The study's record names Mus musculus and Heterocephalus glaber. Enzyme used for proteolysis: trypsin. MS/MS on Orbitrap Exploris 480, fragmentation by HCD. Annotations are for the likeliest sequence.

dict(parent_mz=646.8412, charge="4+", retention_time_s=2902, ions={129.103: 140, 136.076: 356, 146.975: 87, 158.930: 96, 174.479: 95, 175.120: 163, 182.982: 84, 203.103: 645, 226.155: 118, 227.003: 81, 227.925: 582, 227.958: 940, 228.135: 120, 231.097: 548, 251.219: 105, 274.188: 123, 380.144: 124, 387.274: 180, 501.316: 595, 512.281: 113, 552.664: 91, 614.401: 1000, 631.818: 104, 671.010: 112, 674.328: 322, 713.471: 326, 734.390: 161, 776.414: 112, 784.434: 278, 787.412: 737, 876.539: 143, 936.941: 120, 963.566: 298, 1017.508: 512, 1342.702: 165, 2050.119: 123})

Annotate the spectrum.
y1 (175.120) | y2 (274.188) | y3 (387.274) | y4 (501.316) | y5 (614.401) | y6 (713.471) | y7 (876.539) | y8 (963.566) | y11 (1342.702) | y13++ (784.434) | b2 (231.097) | b6 (734.390) | b9 (1017.508) | a2 (203.103) | PK internal (226.155) | LN internal (228.135) | SYE internal (380.144) | immonium Y (136.076)

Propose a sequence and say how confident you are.
TEISFRPADPKSYESYVLNIVR (firm, 99%)

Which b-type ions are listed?
b2, b6 and b9.

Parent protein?
Sodium/potassium-transporting ATPase subunit beta (GW7_09541, G5CB51, Heterocephalus glaber), residues 86 to 107 (shared; other genes: 1).

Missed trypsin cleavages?
Missed cleavages: 1; C-terminal to K11.